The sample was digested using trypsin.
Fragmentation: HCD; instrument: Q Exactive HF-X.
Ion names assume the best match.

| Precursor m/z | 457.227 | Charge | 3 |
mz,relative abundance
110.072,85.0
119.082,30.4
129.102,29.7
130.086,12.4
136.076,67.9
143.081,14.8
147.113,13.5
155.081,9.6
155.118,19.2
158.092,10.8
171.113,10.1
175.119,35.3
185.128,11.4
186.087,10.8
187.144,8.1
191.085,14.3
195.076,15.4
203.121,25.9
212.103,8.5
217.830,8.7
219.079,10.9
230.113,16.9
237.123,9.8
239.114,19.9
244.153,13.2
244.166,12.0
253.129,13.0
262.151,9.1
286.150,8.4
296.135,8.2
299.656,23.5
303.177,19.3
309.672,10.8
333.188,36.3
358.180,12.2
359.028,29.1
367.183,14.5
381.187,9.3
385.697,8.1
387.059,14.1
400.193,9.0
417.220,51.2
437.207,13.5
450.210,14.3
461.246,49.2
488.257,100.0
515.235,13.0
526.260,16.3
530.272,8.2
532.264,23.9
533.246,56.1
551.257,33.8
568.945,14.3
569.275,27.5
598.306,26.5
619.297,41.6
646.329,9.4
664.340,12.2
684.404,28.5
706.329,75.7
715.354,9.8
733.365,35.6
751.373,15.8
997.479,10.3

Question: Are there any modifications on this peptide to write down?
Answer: No, none to report.

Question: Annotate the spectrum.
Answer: y1 at 175.119; y3 at 303.177; y4 at 417.220; y5 at 488.257; y6 at 619.297; y7 at 706.329; b2 at 239.114; b3 at 296.135; b5 at 450.210; b6 at 551.257; b7 at 664.340; b8 at 751.373; y1-NH3 at 158.092; y3-NH3 at 286.150; y4-NH3 at 400.193; b6-H2O at 533.246; b7-H2O at 646.329; b8-H2O at 733.365; b8-H2O^2 at 367.183; GP internal at 155.081; AN internal at 186.087; SM-CO internal at 191.085; GPG internal at 212.103; SM internal at 219.079; H immonium at 110.072

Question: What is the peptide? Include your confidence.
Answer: HTGPGTLSMANAGR
Probability correct: 99%